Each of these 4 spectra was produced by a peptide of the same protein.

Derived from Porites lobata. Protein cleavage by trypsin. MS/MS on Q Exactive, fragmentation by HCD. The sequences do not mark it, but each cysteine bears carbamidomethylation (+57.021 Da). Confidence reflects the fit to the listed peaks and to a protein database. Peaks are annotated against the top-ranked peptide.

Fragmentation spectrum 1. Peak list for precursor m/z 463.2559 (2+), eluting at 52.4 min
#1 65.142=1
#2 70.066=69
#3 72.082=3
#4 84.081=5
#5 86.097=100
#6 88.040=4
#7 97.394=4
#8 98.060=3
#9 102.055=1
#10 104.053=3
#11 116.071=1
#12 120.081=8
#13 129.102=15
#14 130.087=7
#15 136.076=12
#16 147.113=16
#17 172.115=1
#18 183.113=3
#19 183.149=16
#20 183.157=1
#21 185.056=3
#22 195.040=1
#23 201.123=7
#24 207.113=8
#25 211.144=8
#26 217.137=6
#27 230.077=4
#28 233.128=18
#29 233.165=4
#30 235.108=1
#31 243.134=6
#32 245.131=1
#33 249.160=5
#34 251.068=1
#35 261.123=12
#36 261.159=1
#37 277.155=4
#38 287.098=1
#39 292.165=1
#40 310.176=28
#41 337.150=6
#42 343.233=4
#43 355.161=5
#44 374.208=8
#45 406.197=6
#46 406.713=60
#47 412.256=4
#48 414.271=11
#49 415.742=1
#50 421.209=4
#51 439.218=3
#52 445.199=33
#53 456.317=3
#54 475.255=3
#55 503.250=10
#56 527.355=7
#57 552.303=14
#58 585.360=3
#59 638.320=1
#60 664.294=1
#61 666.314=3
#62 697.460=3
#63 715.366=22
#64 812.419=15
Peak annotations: 147.11 y1 +K | 310.18 y2 +Y | 439.22 y3 +E | 552.30 y4 +L | 715.37 y5 +Y | 812.42 y6 +P | 406.71 y6²⁺ | 211.14 b2 +LP | 374.21 b3 +Y | 129.10 y1-H2O | 130.09 y1-NH3 | 292.17 y2-H2O | 421.21 y3-H2O | 183.15 a2 | 233.13 PY-CO internal | 243.13 LE internal | 249.16 YL-CO internal | 261.12 PY internal | 277.16 YL internal | 406.20 YLE internal | 503.25 PYLE internal | 666.31 PYLEY internal | 70.07 P immonium | 84.08 K-NH3 immonium | 86.10 L/I immonium | 102.06 E immonium | 136.08 Y immonium
Candidate sequences: {"LPYLEYK": "very strong"}

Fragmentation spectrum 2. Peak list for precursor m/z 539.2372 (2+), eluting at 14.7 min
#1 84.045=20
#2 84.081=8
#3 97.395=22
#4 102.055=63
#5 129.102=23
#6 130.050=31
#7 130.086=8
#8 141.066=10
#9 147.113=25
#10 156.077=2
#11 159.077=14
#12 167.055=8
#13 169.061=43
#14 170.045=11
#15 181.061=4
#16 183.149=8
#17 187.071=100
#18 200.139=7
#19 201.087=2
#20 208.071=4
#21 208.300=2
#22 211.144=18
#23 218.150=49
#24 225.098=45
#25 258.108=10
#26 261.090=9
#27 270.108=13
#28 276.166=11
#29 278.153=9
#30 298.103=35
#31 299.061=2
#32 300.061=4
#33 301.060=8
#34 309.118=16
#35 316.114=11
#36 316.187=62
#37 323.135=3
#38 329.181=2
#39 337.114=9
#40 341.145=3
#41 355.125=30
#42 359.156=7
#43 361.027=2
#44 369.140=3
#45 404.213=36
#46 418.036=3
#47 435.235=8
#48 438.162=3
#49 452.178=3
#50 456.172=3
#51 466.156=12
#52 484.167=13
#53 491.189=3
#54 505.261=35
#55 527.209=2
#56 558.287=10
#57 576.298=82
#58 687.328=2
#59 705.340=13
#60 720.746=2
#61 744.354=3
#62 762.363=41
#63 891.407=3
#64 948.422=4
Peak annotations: 147.11 y1 +K | 218.15 y2 +A | 404.21 y4 +GE | 505.26 y5 +T | 576.30 y6 +A | 705.34 y7 +E | 762.36 y8 +G | 891.41 y9 +E | 948.42 y10 +G | 187.07 b2 +EG | 316.11 b3 +E | 129.10 y1-H2O | 130.09 y1-NH3 | 200.14 y2-H2O | 329.18 y3-H2O | 558.29 y6-H2O | 687.33 y7-H2O | 744.35 y8-H2O | 169.06 b2-H2O | 298.10 b3-H2O | 355.13 b4-H2O | 484.17 b5-H2O | 102.06 a1 | 159.08 a2 | 201.09 EA internal | 258.11 GEA internal | 359.16 GEAT internal | 84.05 E-H2O immonium | 84.08 K-NH3 immonium
Candidate sequences: {"EGEGEATGEAK": "very strong"}

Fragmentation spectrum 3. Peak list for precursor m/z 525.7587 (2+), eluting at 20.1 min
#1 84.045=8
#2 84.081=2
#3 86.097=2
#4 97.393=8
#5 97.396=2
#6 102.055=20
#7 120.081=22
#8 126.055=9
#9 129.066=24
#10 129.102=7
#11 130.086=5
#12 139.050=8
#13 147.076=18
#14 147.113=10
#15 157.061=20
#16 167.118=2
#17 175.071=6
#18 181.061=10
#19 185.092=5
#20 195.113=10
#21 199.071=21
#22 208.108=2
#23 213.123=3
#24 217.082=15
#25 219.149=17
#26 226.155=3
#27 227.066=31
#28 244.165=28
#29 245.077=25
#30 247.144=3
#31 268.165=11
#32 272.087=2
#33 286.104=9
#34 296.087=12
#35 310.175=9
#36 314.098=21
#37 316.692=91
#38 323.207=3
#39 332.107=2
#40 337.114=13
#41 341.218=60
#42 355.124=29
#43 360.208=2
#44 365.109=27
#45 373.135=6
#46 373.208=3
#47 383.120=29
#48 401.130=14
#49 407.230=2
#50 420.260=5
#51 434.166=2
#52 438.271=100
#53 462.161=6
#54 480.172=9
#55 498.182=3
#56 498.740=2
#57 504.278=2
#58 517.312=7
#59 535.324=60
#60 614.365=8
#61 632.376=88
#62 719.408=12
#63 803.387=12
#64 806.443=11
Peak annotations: 147.11 y1 +K | 244.17 y2 +P | 341.22 y3 +P | 438.27 y4 +P | 535.32 y5 +P | 268.17 y5²⁺ | 632.38 y6 +P | 316.69 y6²⁺ | 719.41 y7 +S | 360.21 y7²⁺ | 806.44 y8 +S | 245.08 b2 +ED | 332.11 b3 +S | 129.10 y1-H2O | 130.09 y1-NH3 | 226.16 y2-H2O | 323.21 y3-H2O | 420.26 y4-H2O | 227.07 b2-H2O | 314.10 b3-H2O | 401.13 b4-H2O | 498.18 b5-H2O | 102.06 a1 | 217.08 a2 | 147.08 SS-CO internal | 157.06 SS-H2O internal | 167.12 PP-CO internal | 175.07 SS internal | 185.09 SP internal | 195.11 PP internal | 84.05 E-H2O immonium | 84.08 K-NH3 immonium
Candidate sequences: {"EDSSPPPPPK": "very strong"}

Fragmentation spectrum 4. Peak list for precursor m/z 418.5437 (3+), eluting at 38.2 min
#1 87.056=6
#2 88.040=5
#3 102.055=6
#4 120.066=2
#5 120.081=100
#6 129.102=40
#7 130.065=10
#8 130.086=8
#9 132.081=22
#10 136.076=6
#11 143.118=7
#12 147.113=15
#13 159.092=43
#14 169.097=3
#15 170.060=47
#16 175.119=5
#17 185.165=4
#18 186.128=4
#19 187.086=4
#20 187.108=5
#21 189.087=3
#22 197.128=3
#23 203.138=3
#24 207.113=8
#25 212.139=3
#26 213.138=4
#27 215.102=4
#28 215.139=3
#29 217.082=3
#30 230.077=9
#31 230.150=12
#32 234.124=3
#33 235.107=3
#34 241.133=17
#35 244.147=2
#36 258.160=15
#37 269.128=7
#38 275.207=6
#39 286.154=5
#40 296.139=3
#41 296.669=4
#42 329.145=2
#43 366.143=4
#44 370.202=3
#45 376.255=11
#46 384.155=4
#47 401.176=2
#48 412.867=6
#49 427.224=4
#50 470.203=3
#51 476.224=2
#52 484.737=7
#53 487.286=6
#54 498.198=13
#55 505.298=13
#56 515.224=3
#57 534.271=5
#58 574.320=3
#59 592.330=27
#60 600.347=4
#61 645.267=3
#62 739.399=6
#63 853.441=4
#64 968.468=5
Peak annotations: 147.11 y1 +K | 275.21 y2 +K | 376.26 y3 +T | 505.30 y4 +E | 592.33 y5 +S | 296.67 y5²⁺ | 739.40 y6 +F | 370.20 y6²⁺ | 853.44 y7 +N | 427.22 y7²⁺ | 968.47 y8 +D | 484.74 y8²⁺ | 534.27 y9²⁺ +V | 286.15 b2 +WV | 515.22 b4 +DN | 129.10 y1-H2O | 130.09 y1-NH3 | 487.29 y4-H2O | 244.15 y4-H2O²⁺ | 574.32 y5-H2O | 476.22 y8-NH3²⁺ | 498.20 b4-NH3 | 645.27 b5-NH3 | 258.16 a2 | 412.87 p-NH3³⁺ | 187.11 VD-CO internal | 189.09 SE-CO internal | 207.11 FS-CO internal | 212.14 TK-H2O internal | 215.10 VD internal | 217.08 SE internal | 230.08 DN internal | 230.15 TK internal | 235.11 FS internal | 329.15 VDN internal | 87.06 N immonium | 88.04 D immonium | 102.06 E immonium | 120.08 F immonium | 159.09 W immonium
Candidate sequences: {"WVDNFSETKK": "very strong"}

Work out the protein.
Failed axon connections protein (PLOB_00025530, A0ABN8NQE3).

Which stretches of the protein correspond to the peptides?
EDSSPPPPPK (66-75), LPYLEYK (120-126), WVDNFSETKK (178-187), EGEGEATGEAK (354-364).

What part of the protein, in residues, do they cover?
9% coverage, from 38 of 422 residues.